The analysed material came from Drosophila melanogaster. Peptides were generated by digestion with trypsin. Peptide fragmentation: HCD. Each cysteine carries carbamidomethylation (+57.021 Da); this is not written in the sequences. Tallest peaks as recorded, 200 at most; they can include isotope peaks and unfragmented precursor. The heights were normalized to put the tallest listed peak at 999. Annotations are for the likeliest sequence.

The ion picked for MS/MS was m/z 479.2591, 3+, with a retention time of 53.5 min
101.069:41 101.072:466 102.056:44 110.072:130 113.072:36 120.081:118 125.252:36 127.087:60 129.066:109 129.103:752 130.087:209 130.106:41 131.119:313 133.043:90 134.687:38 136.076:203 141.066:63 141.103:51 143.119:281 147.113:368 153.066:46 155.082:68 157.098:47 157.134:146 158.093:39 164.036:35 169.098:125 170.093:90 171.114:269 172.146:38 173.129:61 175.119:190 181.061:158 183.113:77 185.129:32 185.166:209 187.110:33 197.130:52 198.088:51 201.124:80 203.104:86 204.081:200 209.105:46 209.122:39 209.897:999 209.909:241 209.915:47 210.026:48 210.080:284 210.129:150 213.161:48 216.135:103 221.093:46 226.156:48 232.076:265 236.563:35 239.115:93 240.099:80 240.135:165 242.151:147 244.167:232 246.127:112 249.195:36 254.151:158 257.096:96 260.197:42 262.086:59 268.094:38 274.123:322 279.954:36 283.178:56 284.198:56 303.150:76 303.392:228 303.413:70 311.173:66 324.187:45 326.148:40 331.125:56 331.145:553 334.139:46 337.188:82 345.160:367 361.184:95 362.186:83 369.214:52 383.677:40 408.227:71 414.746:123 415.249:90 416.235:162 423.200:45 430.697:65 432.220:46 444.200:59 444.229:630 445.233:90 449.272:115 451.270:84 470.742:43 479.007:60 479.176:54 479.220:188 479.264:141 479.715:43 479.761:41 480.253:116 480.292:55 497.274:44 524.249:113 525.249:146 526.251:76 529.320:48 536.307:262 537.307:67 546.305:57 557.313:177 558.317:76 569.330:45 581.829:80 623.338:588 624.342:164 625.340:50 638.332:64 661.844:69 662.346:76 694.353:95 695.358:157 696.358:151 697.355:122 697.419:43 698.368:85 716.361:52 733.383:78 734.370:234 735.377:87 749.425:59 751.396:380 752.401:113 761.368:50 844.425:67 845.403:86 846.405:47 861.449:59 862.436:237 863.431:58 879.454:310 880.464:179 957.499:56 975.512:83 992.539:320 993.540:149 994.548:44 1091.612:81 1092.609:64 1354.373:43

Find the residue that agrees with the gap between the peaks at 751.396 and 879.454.
That is a gap of 128.058, so it matches glutamine (Q) (residue mass 128.059).

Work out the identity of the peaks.
* 101.07 = imm Q
* 129.10 = y1-H2O+
* 130.09 = y1-NH3+
* 130.11 = y1-H2O+ isotope
* 133.04 = imm C(cam)
* 147.11 = y1+
* 216.14 = y4-H2O++
* 246.13 = a2+
* 274.12 = b2+
* 284.20 = AVI internal
* 331.15 = CAV internal
* 345.16 = b3+
* 416.24 = a4+
* 444.23 = b4+
* 445.23 = b4+ isotope
* 449.27 = y4+
* 529.32 = a5+
* 536.31 = y5+
* 537.31 = y5+ isotope
* 546.31 = y10++
* 557.31 = b5+
* 558.32 = b5+ isotope
* 581.83 = y11++
* 623.34 = y6+
* 624.34 = y6+ isotope
* 625.34 = y6+ 2nd isotope
* 661.84 = y12++
* 662.35 = y12++ isotope
* 733.38 = y7-H2O+
* 734.37 = y7-NH3+
* 735.38 = y7-NH3+ isotope
* 751.40 = y7+
* 752.40 = y7+ isotope
* 861.45 = y8-H2O+
* 862.44 = y8-NH3+
* 879.45 = y8+
* 880.46 = y8+ isotope
* 975.51 = y9-NH3+
* 992.54 = y9+
* 993.54 = y9+ isotope
* 994.55 = y9+ 2nd isotope
* 1091.61 = y10+
* 1092.61 = y10+ isotope

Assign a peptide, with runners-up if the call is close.
ICAVIQQSSSSKK
Match probability: 0.99

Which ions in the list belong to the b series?
b2, b3, b4 and b5.